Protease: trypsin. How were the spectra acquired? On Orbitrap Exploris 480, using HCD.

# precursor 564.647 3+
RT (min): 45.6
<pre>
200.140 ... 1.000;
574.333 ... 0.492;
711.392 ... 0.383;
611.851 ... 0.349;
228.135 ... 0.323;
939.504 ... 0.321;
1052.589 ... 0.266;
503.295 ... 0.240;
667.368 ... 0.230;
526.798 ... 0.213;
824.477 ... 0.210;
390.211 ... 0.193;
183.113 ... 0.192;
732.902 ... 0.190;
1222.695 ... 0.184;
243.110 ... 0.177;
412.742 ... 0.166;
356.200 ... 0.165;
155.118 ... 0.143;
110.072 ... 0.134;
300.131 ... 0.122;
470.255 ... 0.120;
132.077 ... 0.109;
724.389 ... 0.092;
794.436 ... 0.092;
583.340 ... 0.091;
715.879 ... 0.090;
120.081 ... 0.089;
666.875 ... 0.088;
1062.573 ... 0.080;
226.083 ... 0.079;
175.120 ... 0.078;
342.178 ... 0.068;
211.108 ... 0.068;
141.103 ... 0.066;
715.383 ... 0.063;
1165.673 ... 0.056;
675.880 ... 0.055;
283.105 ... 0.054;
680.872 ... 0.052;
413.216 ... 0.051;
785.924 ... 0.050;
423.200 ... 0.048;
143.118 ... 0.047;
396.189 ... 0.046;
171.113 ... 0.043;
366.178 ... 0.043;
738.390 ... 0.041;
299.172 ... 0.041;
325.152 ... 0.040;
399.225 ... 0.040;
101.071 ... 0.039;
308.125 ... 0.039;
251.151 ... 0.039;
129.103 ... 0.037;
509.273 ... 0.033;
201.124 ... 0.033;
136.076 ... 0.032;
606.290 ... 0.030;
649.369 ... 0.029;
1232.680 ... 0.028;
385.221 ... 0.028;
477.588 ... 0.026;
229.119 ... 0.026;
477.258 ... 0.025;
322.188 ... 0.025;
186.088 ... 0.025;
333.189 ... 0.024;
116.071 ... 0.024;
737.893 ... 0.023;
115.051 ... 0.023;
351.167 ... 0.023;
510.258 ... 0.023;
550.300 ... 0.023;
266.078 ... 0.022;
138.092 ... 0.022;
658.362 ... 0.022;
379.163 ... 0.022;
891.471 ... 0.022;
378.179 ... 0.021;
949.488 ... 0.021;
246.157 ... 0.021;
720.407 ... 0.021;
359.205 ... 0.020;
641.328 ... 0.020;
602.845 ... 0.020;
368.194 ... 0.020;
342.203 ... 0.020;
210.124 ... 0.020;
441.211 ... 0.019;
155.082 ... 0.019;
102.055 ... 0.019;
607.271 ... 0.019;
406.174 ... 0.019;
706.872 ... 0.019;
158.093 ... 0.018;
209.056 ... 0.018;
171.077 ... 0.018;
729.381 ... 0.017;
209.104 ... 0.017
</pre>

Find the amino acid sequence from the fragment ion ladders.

The neutral mass of the precursor (m/z 564.647, 3+) is 1690.919 Da.

The y series is read from the C-terminus and starts from water plus a proton (19.018):
y1 175.120: +156.102 = R
y2 246.157: +71.037 = A
y3 333.189: +87.032 = S
y4 390.211: +57.022 = G
y5 503.295: +113.084 = L/I
y6 574.333: +71.038 = A
y7 711.392: +137.059 = H
y8 824.477: +113.085 = L/I
y9 939.504: +115.027 = D
y10 1052.589: +113.085 = L/I
y11 1165.673: +113.084 = L/I
y12 1222.695: +57.022 = G
Remaining mass between the last y ion and MH+: 469.23 = residues left unassigned

b ions: N-terminus first, starting mass one proton (1.007):
b2 228.135: +227.128 = a gap that could be A + R, or L/I + N, or Q + V
b3 342.178: +114.043 = N

The complement of y 1222.695 lies 128.06 from b 342.178: Q

These steps get as far as [227.128]NQGLLDLHALGSAR, leaving the gaps open. Each L may be isoleucine.

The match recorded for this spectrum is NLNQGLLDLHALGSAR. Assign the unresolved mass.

NL weighs 227.127, for the gap of 227.128.
The peptide's calculated mass is 1690.911 Da.

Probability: 0.99
Matched peaks: 101.071 is imm(Q) | 110.072 is imm(H) | 143.118 is int(GL-CO) | 158.093 is y1-NH3 | 171.113 is int(GL) | 175.120 is y1 | 186.088 is int(QG) | 200.140 is a2 | 201.124 is int(LD-CO) | 209.104 is int(HA) | 210.124 is b2-H2O | 211.108 is b2-NH3 | 228.135 is b2 | 229.119 is int(LD) | 243.110 is int(NQ) | 246.157 is y2 | 251.151 is int(LH) | 299.172 is int(QGL) | 300.131 is int(NQG) | 322.188 is int(LHA) | 325.152 is b3-NH3 | 333.189 is y3 | 342.178 is b3 | 342.203 is int(LLD) | 356.200 is y7^2+ | 366.178 is int(DLH) | 390.211 is y4 | 399.225 is int(GLLD) | 412.742 is y8^2+ | 413.216 is int(LNQG) | 470.255 is y9^2+ | 503.295 is y5 | 526.798 is y10^2+ | 574.333 is y6 | 583.340 is y11^2+ | 602.845 is y12-H2O^2+ | 611.851 is y12^2+ | 666.875 is y13-H2O^2+ | 667.368 is y13-NH3^2+ | 675.880 is y13^2+ | 711.392 is y7 | 715.383 is b14-NH3^2+ | 715.879 is b14-NH3^2+ iso1 | 724.389 is y14-NH3^2+ | 732.902 is y14^2+ | 824.477 is y8 | 939.504 is y9 | 1052.589 is y10 | 1165.673 is y11 | 1222.695 is y12